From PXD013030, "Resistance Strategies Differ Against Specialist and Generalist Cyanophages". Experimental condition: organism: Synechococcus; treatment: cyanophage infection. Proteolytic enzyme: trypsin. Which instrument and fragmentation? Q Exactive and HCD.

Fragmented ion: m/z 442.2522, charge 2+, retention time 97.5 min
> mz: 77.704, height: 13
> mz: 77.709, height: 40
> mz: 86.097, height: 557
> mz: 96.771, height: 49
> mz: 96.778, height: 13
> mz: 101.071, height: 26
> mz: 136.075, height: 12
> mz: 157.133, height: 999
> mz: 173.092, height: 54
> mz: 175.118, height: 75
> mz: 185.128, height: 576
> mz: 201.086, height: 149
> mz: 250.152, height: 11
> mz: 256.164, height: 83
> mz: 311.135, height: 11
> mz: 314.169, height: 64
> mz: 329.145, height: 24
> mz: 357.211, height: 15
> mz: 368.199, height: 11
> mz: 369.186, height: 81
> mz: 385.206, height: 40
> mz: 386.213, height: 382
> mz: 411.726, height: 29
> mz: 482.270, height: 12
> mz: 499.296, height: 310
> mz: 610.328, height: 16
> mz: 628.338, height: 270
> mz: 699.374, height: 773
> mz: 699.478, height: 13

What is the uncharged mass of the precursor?
From (m/z − 1.00728) × 2 we get 882.490 Da.

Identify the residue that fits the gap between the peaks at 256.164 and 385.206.
The distance between the peaks is 129.042, which fits the residue mass of glutamate (E), 129.043.

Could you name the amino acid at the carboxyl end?
Arginine, R.

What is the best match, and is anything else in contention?
ALAELPNR
Chance of being right: 0.99
Next best: -

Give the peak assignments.
y1 175.118; y3 386.213; y4 499.296; y4^2 250.152; y5 628.338; y6 699.374; b2 185.128; b3 256.164; b4 385.206; y3-NH3 369.186; y4-NH3 482.270; y5-H2O 610.328; a2 157.133; a4 357.211; int AE-CO 173.092; int AE 201.086; int LAE 314.169; immonium L/I 86.097